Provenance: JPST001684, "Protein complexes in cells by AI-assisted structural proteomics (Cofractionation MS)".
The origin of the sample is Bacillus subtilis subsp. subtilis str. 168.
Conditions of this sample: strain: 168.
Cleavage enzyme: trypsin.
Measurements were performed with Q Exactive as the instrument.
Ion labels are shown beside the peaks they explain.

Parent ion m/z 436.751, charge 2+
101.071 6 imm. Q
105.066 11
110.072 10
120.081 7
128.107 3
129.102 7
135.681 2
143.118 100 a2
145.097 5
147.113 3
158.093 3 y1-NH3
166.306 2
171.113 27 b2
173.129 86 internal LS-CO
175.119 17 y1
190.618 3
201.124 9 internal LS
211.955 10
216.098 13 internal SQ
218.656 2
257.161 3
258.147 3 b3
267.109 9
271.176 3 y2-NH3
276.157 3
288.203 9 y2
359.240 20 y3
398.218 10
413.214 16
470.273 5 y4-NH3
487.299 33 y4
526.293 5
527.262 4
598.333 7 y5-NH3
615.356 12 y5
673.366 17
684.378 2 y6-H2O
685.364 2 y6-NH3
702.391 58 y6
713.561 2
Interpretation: GLSQQALR (0.99)
Mods: none
Calculated mass: 871.4876 Da
Intensity explained: 76%
Bonds covered: 6 of 7
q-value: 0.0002
Protein: Putative sigma L-dependent transcriptional regulator YqiR (yqiR, P54529)
Location: 568-575
Species: Bacillus subtilis
Measured neutral mass: 871.487 Da